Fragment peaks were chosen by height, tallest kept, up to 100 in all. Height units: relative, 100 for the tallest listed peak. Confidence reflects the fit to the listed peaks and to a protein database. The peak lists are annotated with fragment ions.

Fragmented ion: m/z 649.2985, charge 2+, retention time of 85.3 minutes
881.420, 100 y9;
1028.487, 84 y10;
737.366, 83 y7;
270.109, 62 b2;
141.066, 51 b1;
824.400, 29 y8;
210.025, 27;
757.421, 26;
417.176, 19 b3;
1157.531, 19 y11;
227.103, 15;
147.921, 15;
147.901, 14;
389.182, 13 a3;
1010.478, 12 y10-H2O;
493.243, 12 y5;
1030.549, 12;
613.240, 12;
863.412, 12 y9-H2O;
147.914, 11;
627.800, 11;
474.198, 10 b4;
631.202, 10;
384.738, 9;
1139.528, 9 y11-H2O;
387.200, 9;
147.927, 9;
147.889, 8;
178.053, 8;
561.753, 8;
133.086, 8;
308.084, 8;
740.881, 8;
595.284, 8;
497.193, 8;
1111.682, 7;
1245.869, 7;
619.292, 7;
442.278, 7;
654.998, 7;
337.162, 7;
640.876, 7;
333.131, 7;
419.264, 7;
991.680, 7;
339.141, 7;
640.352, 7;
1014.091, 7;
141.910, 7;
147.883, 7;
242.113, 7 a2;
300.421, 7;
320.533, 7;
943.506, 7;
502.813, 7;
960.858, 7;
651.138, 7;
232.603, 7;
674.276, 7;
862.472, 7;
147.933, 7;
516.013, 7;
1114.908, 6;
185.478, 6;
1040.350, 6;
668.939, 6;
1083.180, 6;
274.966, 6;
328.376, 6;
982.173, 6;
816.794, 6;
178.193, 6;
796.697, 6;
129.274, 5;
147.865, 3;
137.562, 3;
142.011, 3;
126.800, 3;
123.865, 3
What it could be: {"(+43.01)-PEFGSPFSGMAK": "likely"}

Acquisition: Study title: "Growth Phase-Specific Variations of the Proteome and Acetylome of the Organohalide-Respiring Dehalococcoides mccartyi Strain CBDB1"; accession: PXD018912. Sample species: Dehalococcoides mccartyi CBDB1. Conditions of this sample: strain: CBDB1; material: cells; medium: carbonate-buffered synthetic medium with acetate, hydrogen and 1,2,3-trichlorobenzene. Protease: trypsin.